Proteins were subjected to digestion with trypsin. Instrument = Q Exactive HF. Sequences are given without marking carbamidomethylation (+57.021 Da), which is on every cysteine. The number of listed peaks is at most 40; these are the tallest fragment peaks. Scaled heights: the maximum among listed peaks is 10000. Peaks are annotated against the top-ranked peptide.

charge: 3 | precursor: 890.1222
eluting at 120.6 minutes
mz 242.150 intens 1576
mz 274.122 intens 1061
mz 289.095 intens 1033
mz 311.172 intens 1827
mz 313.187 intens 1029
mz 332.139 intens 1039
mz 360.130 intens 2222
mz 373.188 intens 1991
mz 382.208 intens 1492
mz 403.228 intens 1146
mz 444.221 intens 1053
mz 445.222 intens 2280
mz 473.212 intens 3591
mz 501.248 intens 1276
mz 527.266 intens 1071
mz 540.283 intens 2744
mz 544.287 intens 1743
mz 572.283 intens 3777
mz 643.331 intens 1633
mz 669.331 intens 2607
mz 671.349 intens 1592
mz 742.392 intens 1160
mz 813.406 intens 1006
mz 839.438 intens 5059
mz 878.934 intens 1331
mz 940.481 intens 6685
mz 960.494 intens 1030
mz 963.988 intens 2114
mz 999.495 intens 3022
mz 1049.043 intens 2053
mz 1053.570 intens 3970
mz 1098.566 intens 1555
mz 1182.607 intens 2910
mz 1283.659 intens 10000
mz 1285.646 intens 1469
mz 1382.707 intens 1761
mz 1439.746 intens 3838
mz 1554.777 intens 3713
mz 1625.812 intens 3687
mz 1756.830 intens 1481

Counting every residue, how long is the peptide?
It has 26 residues.

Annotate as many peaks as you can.
y3: 403.228
y4: 540.283
y5: 669.331
y7: 839.438
y8: 940.481
y9: 1053.570
y10: 1182.607
y11: 1283.659
y12: 1382.707
y13: 1439.746
y14: 1554.777
y15: 1625.812
y15^2: 813.406
y16: 1756.830
y16^2: 878.934
y18^2: 963.988
y19^2: 999.495
y20^2: 1049.043
y21^2: 1098.566
b4: 360.130
b5: 473.212
b6: 572.283
b7: 671.349
b8: 742.392
a4: 332.139
a5: 445.222
a6: 544.287
internal AGL: 242.150
internal CL: 274.122
internal GAC: 289.095
internal CLV: 373.188

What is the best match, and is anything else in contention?
AGACLVVAGLMADGVTEITGLEHLDR, 0.99

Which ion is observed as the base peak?
m/z 1283.659 = y11; the last 11 residues (TEITGLEHLDR), charge 1+.

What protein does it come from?
UDP-N-acetylglucosamine 1-carboxyvinyltransferase (murA, A0ABM5M284), residues 372 to 397.